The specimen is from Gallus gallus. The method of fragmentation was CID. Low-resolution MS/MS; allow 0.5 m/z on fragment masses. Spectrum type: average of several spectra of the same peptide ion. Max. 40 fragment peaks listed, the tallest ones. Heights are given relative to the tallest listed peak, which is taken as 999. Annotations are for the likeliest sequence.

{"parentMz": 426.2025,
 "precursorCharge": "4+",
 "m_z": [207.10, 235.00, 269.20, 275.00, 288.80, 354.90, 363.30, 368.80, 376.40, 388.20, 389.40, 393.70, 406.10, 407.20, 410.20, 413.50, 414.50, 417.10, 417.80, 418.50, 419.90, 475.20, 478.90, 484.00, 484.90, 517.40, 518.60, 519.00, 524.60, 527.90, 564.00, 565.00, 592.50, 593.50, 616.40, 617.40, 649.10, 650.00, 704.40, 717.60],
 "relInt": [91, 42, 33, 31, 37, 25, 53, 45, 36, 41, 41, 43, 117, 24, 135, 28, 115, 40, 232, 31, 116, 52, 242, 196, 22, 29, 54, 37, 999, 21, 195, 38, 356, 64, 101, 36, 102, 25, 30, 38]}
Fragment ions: {"417.80": "y3", "419.90": "y6^2", "484.00": "y7^2", "564.00": "y8^2", "592.50": "y9^2", "649.10": "y10^2", "524.60": "y12^3", "406.10": "b3", "519.00": "b4", "407.20": "b3 13C"}
Top hit: MHHIGC(cam)QLC(cam)FSRR
Conf.: confident, 99%
Mods: carbamidomethylation on C6 and carbamidomethylation on C9 | Theoretical neutral mass: 1700.7810 Da | Cleavages seen: 7 of 12 | Source protein: Vitellogenin-2 (VTG2, P02845) | Stretches of unproven order: L8-F10, S11-R13